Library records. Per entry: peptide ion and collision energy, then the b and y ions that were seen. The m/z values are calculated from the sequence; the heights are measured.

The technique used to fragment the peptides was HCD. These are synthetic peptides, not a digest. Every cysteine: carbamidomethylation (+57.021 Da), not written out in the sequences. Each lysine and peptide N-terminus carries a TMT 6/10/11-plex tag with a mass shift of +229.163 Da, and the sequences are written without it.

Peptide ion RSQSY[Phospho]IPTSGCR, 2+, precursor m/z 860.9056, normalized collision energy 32
#1 mz 175.12 intensity 360 (y(1))
#2 mz 335.15 intensity 100 (y(2))
#3 mz 386.27 intensity 580 (b(1))
#4 mz 392.17 intensity 230 (y(3))
#5 mz 473.30 intensity 110 (b(2))
#6 mz 479.20 intensity 340 (y(4))
#7 mz 522.76 intensity 70 (b(6)^2)
#8 mz 580.25 intensity 60 (y(5))
#9 mz 601.36 intensity 240 (b(3))
#10 mz 677.30 intensity 1000 (y(6))
#11 mz 688.39 intensity 50 (b(4))
#12 mz 773.85 intensity 170 (b(11)^2)
#13 mz 790.39 intensity 300 (y(7))
#14 mz 931.42 intensity 140 (b(5))
#15 mz 1033.42 intensity 30 (y(8))
#16 mz 1044.51 intensity 540 (b(6))
#17 mz 1120.45 intensity 170 (y(9))
#18 mz 1242.61 intensity 90 (b(8))
#19 mz 1335.54 intensity 360 (y(11))
#20 mz 1386.66 intensity 40 (b(10))

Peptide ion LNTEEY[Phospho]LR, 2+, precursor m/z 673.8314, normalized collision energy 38
#1 mz 175.12 intensity 1000 (y(1))
#2 mz 288.20 intensity 80 (y(2))
#3 mz 343.25 intensity 390 (b(1))
#4 mz 457.30 intensity 220 (b(2))
#5 mz 531.23 intensity 180 (y(3))
#6 mz 558.34 intensity 110 (b(3))
#7 mz 660.28 intensity 160 (y(4))
#8 mz 687.39 intensity 240 (b(4))
#9 mz 789.32 intensity 30 (y(5))
#10 mz 816.43 intensity 360 (b(5))
#11 mz 890.37 intensity 80 (y(6))
#12 mz 1004.41 intensity 160 (y(7))
#13 mz 1059.46 intensity 160 (b(6))
#14 mz 1172.54 intensity 130 (b(7))

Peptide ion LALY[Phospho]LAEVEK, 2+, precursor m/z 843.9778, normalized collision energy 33
#1 mz 343.25 intensity 1000 (b(1))
#2 mz 376.28 intensity 720 (y(1))
#3 mz 414.29 intensity 780 (b(2))
#4 mz 505.32 intensity 390 (y(2))
#5 mz 527.38 intensity 330 (b(3))
#6 mz 604.39 intensity 330 (y(3))
#7 mz 733.43 intensity 200 (y(4))
#8 mz 770.41 intensity 270 (b(4))
#9 mz 883.49 intensity 190 (b(5))
#10 mz 917.55 intensity 180 (y(6))
#11 mz 954.53 intensity 130 (b(6))
#12 mz 1083.57 intensity 170 (b(7))
#13 mz 1160.58 intensity 110 (y(7))
#14 mz 1182.64 intensity 90 (b(8))
#15 mz 1273.66 intensity 160 (y(8))
#16 mz 1311.68 intensity 80 (b(9))
#17 mz 1344.70 intensity 200 (y(9))

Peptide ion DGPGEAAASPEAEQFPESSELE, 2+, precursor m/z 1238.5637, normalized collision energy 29
#1 mz 148.06 intensity 40 (y(1))
#2 mz 261.14 intensity 70 (y(2))
#3 mz 345.20 intensity 100 (b(1))
#4 mz 564.25 intensity 40 (y(5))
#5 mz 685.34 intensity 210 (b(5))
#6 mz 756.37 intensity 200 (b(6))
#7 mz 790.35 intensity 1000 (y(7))
#8 mz 827.41 intensity 310 (b(7))
#9 mz 898.45 intensity 540 (b(8))
#10 mz 937.41 intensity 280 (y(8))
#11 mz 985.48 intensity 850 (b(9))
#12 mz 1065.47 intensity 40 (y(9))
#13 mz 1211.57 intensity 150 (b(11))
#14 mz 1282.61 intensity 140 (b(12))
#15 mz 1411.65 intensity 180 (b(13))
#16 mz 1491.65 intensity 110 (y(13))
#17 mz 1539.71 intensity 300 (b(14))
#18 mz 1686.78 intensity 470 (b(15))